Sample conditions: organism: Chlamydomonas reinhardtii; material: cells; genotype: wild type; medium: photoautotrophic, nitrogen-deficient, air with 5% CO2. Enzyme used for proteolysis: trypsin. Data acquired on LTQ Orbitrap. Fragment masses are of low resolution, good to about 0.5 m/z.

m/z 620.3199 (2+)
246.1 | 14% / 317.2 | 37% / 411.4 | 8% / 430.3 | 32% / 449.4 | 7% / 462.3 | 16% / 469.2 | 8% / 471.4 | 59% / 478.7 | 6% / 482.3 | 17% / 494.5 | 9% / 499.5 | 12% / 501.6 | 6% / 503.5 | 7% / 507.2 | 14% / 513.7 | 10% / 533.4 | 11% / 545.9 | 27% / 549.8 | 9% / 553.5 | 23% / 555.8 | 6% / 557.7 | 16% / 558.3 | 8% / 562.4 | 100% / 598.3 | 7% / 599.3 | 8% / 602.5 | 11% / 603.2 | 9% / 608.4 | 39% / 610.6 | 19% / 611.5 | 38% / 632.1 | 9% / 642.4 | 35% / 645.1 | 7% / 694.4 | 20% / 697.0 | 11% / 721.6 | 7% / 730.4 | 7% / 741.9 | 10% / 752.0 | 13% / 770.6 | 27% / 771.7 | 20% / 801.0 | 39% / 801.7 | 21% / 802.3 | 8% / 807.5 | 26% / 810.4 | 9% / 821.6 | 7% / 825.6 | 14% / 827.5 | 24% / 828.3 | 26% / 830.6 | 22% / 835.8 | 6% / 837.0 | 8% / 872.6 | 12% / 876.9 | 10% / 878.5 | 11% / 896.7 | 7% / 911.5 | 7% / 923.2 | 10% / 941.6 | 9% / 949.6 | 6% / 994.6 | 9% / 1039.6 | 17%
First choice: VTS(ph)TEVLLAAR - 90%
Modified residues: phosphorylation on S3
Calculated monoisotopic mass: 1238.6272 Da
Precursor error: -1.5 ppm
Backbone bonds with an ion: 7 of 10
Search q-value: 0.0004
Measured neutral mass: 1238.625 Da
Order not fixed by the main ion series: V1-T2, V6-L7, A10-R11
Fragment annotation:
ion	m/z
y2	246.1
y3	317.2
y4	430.3
y6	642.4
y8	872.6
y9	1039.6
b4	469.2
b5	598.3
b7	810.4
b9	994.6
y9-H3PO4	941.6
y9-H3PO4 2+	471.4
b6-H3PO4	599.3
b8-H3PO4	825.6
b9-H3PO4	896.7
parent-H2O 2+	611.5